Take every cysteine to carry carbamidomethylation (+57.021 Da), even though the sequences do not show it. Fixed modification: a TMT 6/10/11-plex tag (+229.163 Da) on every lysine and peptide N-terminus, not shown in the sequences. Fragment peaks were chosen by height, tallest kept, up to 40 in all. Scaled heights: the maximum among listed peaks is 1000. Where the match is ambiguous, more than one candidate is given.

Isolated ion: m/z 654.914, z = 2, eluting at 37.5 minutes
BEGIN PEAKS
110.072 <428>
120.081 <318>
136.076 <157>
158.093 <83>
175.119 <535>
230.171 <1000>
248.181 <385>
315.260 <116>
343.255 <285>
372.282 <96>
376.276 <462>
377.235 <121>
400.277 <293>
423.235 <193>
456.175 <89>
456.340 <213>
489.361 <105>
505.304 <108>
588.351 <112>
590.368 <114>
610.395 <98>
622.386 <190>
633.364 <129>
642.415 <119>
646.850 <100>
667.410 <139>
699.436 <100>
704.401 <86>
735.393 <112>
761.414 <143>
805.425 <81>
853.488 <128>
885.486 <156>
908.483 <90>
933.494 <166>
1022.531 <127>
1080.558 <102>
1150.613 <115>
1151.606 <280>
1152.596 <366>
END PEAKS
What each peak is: 376.276 y1, 610.395 y3, 667.410 y4, 853.488 y5, 343.255 b1, 456.340 b2, 642.415 b3, 699.436 b4, 315.260 a1, 110.072 imm. H, 230.171 tag ion
Assignment: LIWGPHK
Confidence in the match: firm, 98%
Next best: -
Modifications: only the fixed ones; Calculated mass: 1307.8120 Da; Matched intensity: 38%; Bonds covered: 5 of 6; Protein: Protein transport protein Sec31A (Sec31a, Q9Z2Q1); Organism: Rattus norvegicus; Measured neutral mass: 1307.813 Da; Residues the ladder does not order: P5-H6

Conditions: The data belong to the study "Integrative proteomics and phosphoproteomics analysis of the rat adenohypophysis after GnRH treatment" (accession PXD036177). The biological source of the sample is Rattus norvegicus. Experimental condition: material: adenohypophysis; multiplexed conditions: negative control and GnRH (gonadorelin) treated. Protein digestion was performed with trypsin. Fragmentation: HCD; instrument: Q Exactive HF.